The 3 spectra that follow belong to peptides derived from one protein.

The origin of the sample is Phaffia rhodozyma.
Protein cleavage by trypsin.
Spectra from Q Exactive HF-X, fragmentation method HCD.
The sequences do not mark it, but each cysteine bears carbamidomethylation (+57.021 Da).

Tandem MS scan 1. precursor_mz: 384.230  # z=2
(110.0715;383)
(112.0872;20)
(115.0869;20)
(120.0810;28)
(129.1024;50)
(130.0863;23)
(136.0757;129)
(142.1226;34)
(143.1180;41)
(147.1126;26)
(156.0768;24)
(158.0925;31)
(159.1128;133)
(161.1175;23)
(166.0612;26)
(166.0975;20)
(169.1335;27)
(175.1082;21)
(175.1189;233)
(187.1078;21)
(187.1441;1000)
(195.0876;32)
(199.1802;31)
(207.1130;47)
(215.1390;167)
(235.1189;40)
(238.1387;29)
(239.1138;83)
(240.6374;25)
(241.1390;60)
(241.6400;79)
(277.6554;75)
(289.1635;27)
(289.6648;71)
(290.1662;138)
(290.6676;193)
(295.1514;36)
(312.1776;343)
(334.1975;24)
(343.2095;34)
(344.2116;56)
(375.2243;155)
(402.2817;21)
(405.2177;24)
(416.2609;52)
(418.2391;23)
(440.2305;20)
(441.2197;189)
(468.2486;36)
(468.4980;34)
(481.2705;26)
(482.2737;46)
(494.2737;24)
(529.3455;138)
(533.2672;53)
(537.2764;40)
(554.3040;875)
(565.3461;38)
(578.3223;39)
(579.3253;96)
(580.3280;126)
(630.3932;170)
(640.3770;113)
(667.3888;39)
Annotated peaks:
* 175.1189 = y1
* 416.2609 = y4
* 529.3455 = y5
* 630.3932 = y6
* 239.1138 = b2
* 494.2737 = b5
* 158.0925 = y1-NH3
* 375.2243 = parent-H2O 2+
* 110.0715 = immonium H
* 112.0872 = immonium R-NH3
Assignment: HTIAAVR, probability 0.98

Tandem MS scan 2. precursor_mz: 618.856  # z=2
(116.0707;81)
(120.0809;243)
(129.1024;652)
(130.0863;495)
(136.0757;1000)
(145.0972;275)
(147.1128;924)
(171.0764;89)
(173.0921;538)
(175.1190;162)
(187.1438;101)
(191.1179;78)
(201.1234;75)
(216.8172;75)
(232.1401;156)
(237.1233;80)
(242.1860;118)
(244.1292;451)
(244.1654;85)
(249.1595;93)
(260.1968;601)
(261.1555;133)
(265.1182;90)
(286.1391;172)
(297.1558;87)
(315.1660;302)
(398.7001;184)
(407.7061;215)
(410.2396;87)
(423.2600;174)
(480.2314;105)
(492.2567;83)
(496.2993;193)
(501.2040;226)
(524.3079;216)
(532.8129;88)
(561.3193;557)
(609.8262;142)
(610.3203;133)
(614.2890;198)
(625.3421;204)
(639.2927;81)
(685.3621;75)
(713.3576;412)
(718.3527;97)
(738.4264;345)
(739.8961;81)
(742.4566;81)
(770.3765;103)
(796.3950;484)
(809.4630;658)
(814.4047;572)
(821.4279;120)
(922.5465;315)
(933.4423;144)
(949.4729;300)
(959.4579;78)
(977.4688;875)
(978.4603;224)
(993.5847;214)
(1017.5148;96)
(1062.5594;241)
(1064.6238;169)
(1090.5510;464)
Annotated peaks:
* 175.1190 = y1
* 496.2993 = y4
* 625.3421 = y5
* 738.4264 = y6
* 809.4630 = y7
* 922.5465 = y8
* 993.5847 = y9
* 1064.6238 = y10
* 532.8129 = y10 2+
* 173.0921 = b2
* 244.1292 = b3
* 315.1660 = b4
* 297.1558 = b4-H2O
* 410.2396 = b5-H2O
* 145.0972 = a2
Assignment: TAAALALEHIAR, probability 0.99
Another precursor seems to contribute: DRNDLVTYLK (2+), giving y1 147.1128, y2 260.1968, y3 423.2600, b4 501.2040, y4 524.3079, b5 614.2890, b6 713.3576, b7 814.4047, b8 977.4688, b9 1090.5510

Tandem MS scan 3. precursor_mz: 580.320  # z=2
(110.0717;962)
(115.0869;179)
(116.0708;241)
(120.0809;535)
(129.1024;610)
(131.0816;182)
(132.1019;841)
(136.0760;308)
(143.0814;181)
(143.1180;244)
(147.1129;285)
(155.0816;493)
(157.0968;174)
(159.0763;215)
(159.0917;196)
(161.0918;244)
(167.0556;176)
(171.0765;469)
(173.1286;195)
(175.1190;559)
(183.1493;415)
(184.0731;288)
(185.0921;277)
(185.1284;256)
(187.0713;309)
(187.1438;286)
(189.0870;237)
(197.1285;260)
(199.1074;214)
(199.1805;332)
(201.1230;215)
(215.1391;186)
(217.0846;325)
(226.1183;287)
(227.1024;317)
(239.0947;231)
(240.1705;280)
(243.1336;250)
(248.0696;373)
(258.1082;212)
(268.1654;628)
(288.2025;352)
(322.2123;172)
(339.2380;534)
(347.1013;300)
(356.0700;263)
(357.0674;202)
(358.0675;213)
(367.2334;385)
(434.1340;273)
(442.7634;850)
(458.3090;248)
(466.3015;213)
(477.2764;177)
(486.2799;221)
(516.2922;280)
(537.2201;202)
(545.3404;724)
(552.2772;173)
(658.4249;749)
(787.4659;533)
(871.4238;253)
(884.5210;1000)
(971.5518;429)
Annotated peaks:
* 175.1190 = y1
* 288.2025 = y2
* 458.3090 = y4
* 545.3404 = y5
* 658.4249 = y6
* 787.4659 = y7
* 884.5210 = y8
* 442.7634 = y8 2+
* 971.5518 = y9
* 486.2799 = y9 2+
* 189.0870 = b2
* 477.2764 = y9-H2O 2+
* 171.0765 = b2-H2O
* 258.1082 = b3-H2O
* 161.0918 = a2
Assignment: TSSPELSGLLR, probability 0.99

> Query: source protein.
TATA-binding protein-associated factor mot1 (A0A0F7SPY1).